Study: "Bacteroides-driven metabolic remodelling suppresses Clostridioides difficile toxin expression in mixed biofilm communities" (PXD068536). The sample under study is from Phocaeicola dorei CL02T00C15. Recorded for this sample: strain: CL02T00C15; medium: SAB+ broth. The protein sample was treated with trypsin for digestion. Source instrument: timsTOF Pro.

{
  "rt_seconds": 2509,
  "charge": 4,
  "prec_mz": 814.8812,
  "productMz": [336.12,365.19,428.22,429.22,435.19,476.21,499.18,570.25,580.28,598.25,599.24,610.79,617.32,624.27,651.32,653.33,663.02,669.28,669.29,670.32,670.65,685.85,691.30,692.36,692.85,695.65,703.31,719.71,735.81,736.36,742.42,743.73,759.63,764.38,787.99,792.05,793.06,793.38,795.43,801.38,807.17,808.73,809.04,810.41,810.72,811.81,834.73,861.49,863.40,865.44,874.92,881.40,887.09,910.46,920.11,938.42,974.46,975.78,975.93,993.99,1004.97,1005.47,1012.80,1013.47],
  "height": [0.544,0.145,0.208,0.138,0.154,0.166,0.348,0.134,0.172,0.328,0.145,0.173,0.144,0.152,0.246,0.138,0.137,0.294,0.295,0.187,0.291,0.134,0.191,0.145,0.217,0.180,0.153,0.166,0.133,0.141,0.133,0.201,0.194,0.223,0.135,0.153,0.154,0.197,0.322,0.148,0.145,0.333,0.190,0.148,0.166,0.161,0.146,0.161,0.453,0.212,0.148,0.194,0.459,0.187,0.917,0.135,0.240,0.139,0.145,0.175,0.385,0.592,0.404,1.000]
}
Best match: GYDYVASQNHIPYYDSPYVNDPHDVSIK
Reliability: strong, 90%
Calculated monoisotopic mass: 3255.4785 Da; Error: +5.3 ppm; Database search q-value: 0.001; Organism: Phocaeicola dorei; Measured neutral mass: 3255.496 Da
Assigned peaks: 336.12: b3, 365.19: internal-NHI, 499.18: b4, 570.25: a5, 598.25: b5, 669.29: b6, 670.32: y17³⁺, 670.65: y17³⁺ iso1, 793.38: y14²⁺, 795.43: y7, 863.40: y22³⁺, 874.92: y15²⁺, 887.09: y23³⁺, 910.46: y8, 920.11: y24³⁺, 974.46: y25³⁺, 1004.97: y17²⁺, 1005.47: y17²⁺ iso1, 1012.80: y26³⁺